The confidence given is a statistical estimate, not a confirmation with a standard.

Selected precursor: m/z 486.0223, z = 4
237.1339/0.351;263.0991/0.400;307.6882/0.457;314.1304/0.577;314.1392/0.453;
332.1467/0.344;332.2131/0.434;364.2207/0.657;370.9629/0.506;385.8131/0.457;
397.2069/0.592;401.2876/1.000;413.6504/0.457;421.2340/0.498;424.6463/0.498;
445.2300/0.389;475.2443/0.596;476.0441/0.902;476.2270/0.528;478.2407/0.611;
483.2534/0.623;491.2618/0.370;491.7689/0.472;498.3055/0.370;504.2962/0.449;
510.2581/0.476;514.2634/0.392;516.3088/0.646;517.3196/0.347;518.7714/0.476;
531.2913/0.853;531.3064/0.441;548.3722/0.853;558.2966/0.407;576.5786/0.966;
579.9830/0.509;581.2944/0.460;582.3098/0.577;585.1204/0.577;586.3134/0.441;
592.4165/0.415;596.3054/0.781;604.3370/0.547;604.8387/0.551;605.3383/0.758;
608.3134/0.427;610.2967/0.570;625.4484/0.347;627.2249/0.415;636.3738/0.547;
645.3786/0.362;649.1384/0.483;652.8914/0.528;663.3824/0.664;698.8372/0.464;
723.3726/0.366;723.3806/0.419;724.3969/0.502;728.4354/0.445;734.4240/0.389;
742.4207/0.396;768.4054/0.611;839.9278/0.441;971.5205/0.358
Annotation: 237.1339 is b2, 332.2131 is b3-H2O, 401.2876 is y3, 498.3055 is y4-H2O, 514.2634 is b13+++, 516.3088 is y4, 531.2913 is y13+++, 604.3370 is b10++, 604.8387 is b10++ isotope, 605.3383 is b10++ 2nd isotope, 645.3786 is y5-H2O, 663.3824 is y5, 723.3806 is b6, 734.4240 is y6
Plausible peptides:
#1 HVLPFEKINEAFDLLR (0.90)
Modified residues: none
Formula: C91H141N23O24
Calculated monoisotopic mass: 1940.0520 Da
Precursor error: +4.2 ppm
Organism: Mus musculus
Precursor neutral mass: 1940.060 Da

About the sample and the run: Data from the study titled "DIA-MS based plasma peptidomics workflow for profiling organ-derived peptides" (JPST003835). Species: Mus musculus. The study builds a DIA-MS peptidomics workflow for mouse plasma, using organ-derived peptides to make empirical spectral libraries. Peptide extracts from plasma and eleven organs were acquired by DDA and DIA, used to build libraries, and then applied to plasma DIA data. Conditions of this sample: material: liver; extract: endogenous peptide extract. The peptides were not produced by a protease digestion step. Instrument | timsTOF HT.